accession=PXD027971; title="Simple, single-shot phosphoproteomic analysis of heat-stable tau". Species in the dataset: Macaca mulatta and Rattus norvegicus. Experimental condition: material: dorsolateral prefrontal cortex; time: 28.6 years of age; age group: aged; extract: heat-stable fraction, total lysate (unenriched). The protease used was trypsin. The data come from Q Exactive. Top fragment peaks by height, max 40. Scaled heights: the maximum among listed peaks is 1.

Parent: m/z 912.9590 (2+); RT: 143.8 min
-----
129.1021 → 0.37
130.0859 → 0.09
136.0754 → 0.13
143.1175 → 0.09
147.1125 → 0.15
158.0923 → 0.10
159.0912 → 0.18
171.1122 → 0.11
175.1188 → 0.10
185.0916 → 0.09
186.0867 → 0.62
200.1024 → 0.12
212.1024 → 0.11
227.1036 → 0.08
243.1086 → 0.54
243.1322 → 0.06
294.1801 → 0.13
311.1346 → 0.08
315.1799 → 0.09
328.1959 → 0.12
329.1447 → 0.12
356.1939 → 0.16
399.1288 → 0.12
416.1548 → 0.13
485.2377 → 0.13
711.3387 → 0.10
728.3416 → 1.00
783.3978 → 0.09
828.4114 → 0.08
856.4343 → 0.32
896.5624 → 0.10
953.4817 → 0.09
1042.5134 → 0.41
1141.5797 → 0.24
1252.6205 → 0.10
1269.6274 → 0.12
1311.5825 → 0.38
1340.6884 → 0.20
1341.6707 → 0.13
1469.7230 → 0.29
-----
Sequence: NAGIEAQVWKPSFCFK, firm, 99%
Modified residues: none
Chemical formula: C85H125N21O22S
Precursor error: +0.3 ppm
Cleavages seen: 11 of 15
Peak assignments:
-----
129.1021 → 0.37 y1-18
130.0859 → 0.09 y1-17
136.0754 → 0.13 n/a
143.1175 → 0.09 internal GI-28
147.1125 → 0.15 y1
158.0923 → 0.10 a2
159.0912 → 0.18 immonium W
171.1122 → 0.11 internal GI
175.1188 → 0.10 n/a
185.0916 → 0.09 internal PS
186.0867 → 0.62 b2
200.1024 → 0.12 internal AQ
212.1024 → 0.11 n/a
227.1036 → 0.08 n/a
243.1086 → 0.54 b3
243.1322 → 0.06 internal IE
294.1801 → 0.13 y2
311.1346 → 0.08 internal EAQ-18
315.1799 → 0.09 internal WK
328.1959 → 0.12 a4
329.1447 → 0.12 internal EAQ
356.1939 → 0.16 b4
399.1288 → 0.12 n/a
416.1548 → 0.13 n/a
485.2377 → 0.13 b5
711.3387 → 0.10 n/a
728.3416 → 1.00 y6
783.3978 → 0.09 b8
828.4114 → 0.08 n/a
856.4343 → 0.32 y7
896.5624 → 0.10 n/a
953.4817 → 0.09 n/a
1042.5134 → 0.41 y8
1141.5797 → 0.24 y9
1252.6205 → 0.10 y10-17
1269.6274 → 0.12 y10
1311.5825 → 0.38 n/a
1340.6884 → 0.20 y11
1341.6707 → 0.13 n/a
1469.7230 → 0.29 y12
-----